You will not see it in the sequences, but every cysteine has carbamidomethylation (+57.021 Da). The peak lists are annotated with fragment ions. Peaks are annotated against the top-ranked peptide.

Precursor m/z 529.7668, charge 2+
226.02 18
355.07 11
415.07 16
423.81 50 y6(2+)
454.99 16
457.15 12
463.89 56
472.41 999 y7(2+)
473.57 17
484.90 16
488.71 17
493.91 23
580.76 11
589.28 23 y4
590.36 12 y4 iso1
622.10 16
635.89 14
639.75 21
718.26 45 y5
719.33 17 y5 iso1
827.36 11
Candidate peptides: {"DPKEWKQQ": "very high"}
Formula: C47H71N13O15
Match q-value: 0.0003
Protein: Zuotin (zuo1, Q9Y7I8)
Protein's organism: Schizosaccharomyces pombe
Measured neutral mass: 1057.519 Da

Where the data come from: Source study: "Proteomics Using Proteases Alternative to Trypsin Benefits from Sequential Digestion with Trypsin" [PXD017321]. Source species: Schizosaccharomyces pombe OY26. Sample conditions: strain: oy26; material: whole cell lysate; extract: in-gel digest with AspN. Proteins were cut into peptides with Asp-N. Spectra from LTQ Orbitrap Elite, fragmentation method CID. MS2 resolution: low (0.5 m/z tolerance).